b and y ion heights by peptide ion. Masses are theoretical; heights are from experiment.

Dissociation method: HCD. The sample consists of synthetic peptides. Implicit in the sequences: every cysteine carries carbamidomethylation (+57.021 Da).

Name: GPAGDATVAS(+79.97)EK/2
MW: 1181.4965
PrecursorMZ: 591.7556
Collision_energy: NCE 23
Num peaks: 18
147.113 130 y1
155.081 609 b2
226.119 739 b3
276.155 120 y2
283.140 280 b4
398.167 549 b5
443.154 410 y3
469.204 270 b6
514.191 260 y4
563.245 839 y11++
570.252 220 b7
613.259 270 y5
669.320 240 b8
714.307 440 y6
785.344 679 y7
900.371 300 y8
957.392 999 y9
1028.430 789 y10

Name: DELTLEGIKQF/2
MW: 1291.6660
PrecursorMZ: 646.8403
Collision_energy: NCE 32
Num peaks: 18
166.086 210 y1
245.077 999 b2
294.145 130 y2
358.161 210 b3
417.740 10 y7++
422.240 410 y3
459.209 220 b4
535.324 50 y4
572.293 30 b5
592.345 210 y5
701.335 30 b6
721.388 190 y6
758.357 60 b7
834.472 190 y7
871.441 20 b8
935.520 280 y8
1048.604 70 y9
1127.594 50 b10

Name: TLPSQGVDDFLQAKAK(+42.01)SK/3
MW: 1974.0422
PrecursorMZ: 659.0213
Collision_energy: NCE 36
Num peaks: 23
147.113 220 y1
215.139 609 b2
234.145 290 y2
401.743 60 y7++
404.250 390 y3
458.285 60 y8++
475.287 899 y4
531.819 240 y9++
589.332 330 y10++
603.382 569 y5
646.846 549 y11++
674.420 999 y6
696.380 170 y12++
724.891 899 y13++
788.920 190 y14++
802.478 869 y7
832.436 839 y15++
880.963 500 y16++
915.562 579 y8
1062.631 370 y9
1177.658 250 y10
1292.684 529 y11
1448.774 290 y13

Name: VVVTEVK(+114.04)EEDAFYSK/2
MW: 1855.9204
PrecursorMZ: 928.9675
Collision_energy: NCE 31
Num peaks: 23
147.113 100 y1
199.144 999 b2
234.145 350 y2
298.213 260 b3
397.208 370 y3
399.260 150 b4
528.303 300 b5
544.277 220 y4
615.314 300 y5
615.786 150 y9++
627.371 90 b6
665.320 210 y10++
730.341 220 y6
780.365 290 y12++
829.899 240 y13++
859.383 300 y7
869.509 40 b7
988.426 689 y8
1230.564 759 y9
1329.632 410 y10
1458.675 250 y11
1559.722 350 y12
1658.791 150 y13

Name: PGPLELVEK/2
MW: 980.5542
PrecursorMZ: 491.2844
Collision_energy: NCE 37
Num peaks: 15
147.113 519 y1
155.081 899 b2
252.134 130 b3
276.155 460 y2
365.218 200 b4
375.224 360 y3
414.247 559 y7++
488.308 470 y4
494.261 340 b5
607.345 290 b6
617.350 549 y5
706.413 70 b7
730.435 609 y6
827.487 470 y7
884.509 999 y8

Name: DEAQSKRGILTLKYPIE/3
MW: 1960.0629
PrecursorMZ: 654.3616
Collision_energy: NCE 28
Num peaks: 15
148.060 333 y1
245.077 666 b2
316.114 166 b3
358.197 833 y3
493.257 166 b9++
521.261 166 y4
549.799 333 b10++
649.356 166 y5
720.912 500 b13++
759.456 500 y13++
802.444 999 b14++
823.485 166 y14++
859.004 500 y15++
863.487 166 y7
907.512 333 b16++

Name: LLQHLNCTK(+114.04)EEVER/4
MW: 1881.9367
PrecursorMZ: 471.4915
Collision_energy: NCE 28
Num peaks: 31
175.119 180 y1
202.119 20 y3++
227.175 220 b2
304.162 280 y2
355.234 20 b3
360.214 40 b6++
403.230 500 y3
408.217 20 b9+++
440.229 30 b7++
452.230 170 y6++
490.753 40 b8++
492.293 100 b4
494.245 30 b11+++
502.754 110 y7++
510.244 110 y11+++
532.273 669 y4
552.930 519 y12+++
582.769 200 y8++
590.625 909 y13+++
605.377 30 b5
639.791 150 y9++
661.315 999 y5
696.333 100 y10++
719.420 30 b6
764.862 380 y11++
828.892 60 y12++
879.451 30 b7
885.434 60 y13++
903.453 180 y6
980.498 20 b8
1004.501 50 y7

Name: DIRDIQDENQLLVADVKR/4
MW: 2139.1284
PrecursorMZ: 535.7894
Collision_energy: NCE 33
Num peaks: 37
175.119 210 y1
201.645 160 y3++
229.118 130 b2
250.627 110 b4++
259.158 20 y4++
294.677 140 y5++
303.214 80 y2
307.169 50 b5++
344.211 280 y6++
371.198 80 b6++
385.219 180 b3
385.900 40 y10+++
400.753 330 y7++
402.282 220 y3
428.712 80 b7++
457.295 260 y8++
500.246 699 b4
517.309 320 y4
521.324 60 y9++
550.254 30 b9++
578.346 220 y10++
588.346 989 y5
613.330 719 b5
642.867 70 y11++
670.826 20 b11++
687.415 999 y6
700.381 280 y12++
741.389 360 b6
764.410 30 y13++
800.499 799 y7
856.416 340 b7
913.583 320 y8
985.458 110 b8
1041.641 30 y9
1099.501 50 b9
1155.684 20 y10
1227.560 30 b10

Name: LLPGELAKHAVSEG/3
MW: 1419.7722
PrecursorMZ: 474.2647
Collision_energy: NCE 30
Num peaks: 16
205.082 30 y2
227.175 240 b2
292.114 120 y3
391.182 20 y4
456.251 10 y9++
462.219 10 y5
520.772 20 y10++
549.283 80 y11++
597.809 999 y12++
599.278 60 y6
654.351 30 y13++
727.373 40 y7
798.410 50 y8
911.495 30 y9
1040.537 20 y10
1097.559 40 y11

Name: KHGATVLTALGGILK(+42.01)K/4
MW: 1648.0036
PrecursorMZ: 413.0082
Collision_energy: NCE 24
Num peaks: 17
147.113 30 y1
215.655 50 y3++
272.197 60 y4++
317.218 280 y2
329.218 110 y6++
404.737 260 b8++
430.302 999 y3
440.256 609 b9++
496.798 60 b10++
525.309 170 b11++
543.386 130 y4
553.819 240 b12++
594.336 40 b6
600.408 200 y5
657.429 689 y6
808.468 60 b8
879.505 140 b9

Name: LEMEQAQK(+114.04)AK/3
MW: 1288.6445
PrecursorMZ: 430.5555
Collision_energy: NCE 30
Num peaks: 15
147.113 220 y1
218.150 450 y2
243.134 999 b2
294.677 30 y4++
374.174 200 b3
458.746 50 y7++
460.288 989 y3
503.217 250 b4
524.266 60 y8++
588.346 460 y4
631.276 170 b5
659.383 619 y5
702.313 50 b6
787.442 260 y6
916.485 190 y7

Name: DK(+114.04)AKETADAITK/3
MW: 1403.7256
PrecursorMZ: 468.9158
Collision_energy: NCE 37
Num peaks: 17
147.113 430 y1
248.160 999 y2
358.172 80 b2
360.200 190 y7++
361.245 200 y3
429.209 70 b3
432.282 330 y4
488.769 70 y9++
524.288 90 y10++
547.309 460 y5
618.346 260 y6
719.393 250 y7
787.394 60 b6
848.436 310 y8
976.531 50 y9
1044.496 60 b9
1047.568 60 y10

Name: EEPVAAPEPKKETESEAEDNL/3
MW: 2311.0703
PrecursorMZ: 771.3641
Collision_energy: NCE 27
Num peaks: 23
132.102 338 y1
246.145 281 y2
259.092 732 b2
356.145 70 b3
361.172 98 y3
455.214 42 b4
490.214 84 y4
526.251 127 b5
561.251 70 y5
597.288 183 b6
745.354 169 y13++
858.402 310 y15++
876.420 56 b16++
893.921 211 y16++
911.939 56 b17++
920.436 56 b9
929.439 506 y17++
978.973 113 y18++
1027.500 999 y19++
1033.974 155 b19++
1090.995 127 b20++
1489.702 56 y13
1715.797 56 y15

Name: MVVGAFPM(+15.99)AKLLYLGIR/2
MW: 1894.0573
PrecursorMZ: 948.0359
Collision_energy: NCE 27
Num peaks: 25
175.119 40 y1
231.116 210 b2
330.185 70 b3
345.224 50 y3
387.206 70 b4
458.243 260 b5
458.309 40 y4
605.312 170 b6
621.372 70 y5
645.884 609 y11++
719.418 340 y12++
734.456 60 y6
754.937 100 y13++
783.447 400 y14++
832.981 579 y15++
847.540 90 y7
882.516 60 y16++
975.635 100 y8
1046.672 80 y9
1290.760 999 y11
1437.829 200 y12
1508.866 60 y13
1550.847 40 b14
1565.887 110 y14
1664.956 60 y15